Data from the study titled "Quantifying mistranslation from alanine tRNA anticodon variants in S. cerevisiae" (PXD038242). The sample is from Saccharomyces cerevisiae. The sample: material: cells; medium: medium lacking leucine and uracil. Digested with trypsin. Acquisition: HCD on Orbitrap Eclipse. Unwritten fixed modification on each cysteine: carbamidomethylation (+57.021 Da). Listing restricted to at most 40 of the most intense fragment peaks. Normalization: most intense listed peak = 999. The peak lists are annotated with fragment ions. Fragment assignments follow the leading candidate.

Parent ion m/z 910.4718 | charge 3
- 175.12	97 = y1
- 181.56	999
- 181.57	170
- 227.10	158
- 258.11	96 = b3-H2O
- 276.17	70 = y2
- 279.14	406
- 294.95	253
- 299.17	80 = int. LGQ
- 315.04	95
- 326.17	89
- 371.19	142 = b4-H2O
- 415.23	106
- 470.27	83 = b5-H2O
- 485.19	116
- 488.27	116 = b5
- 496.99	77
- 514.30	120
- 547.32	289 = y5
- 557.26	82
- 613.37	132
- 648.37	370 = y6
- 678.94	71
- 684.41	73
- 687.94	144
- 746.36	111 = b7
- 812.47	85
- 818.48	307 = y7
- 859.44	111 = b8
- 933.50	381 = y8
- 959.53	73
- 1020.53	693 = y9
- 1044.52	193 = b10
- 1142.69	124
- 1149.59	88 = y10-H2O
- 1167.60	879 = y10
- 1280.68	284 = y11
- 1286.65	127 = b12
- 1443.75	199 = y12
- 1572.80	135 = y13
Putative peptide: TSSLVEELGQIEYIFSDK(ac)TGTLTR
Probability: 99%
Monoisotopic mass: 2728.3807 Da
Observed mass: 2728.394 Da
Residues the ladder does not order: T1-V5, G9-Q10, G20-L22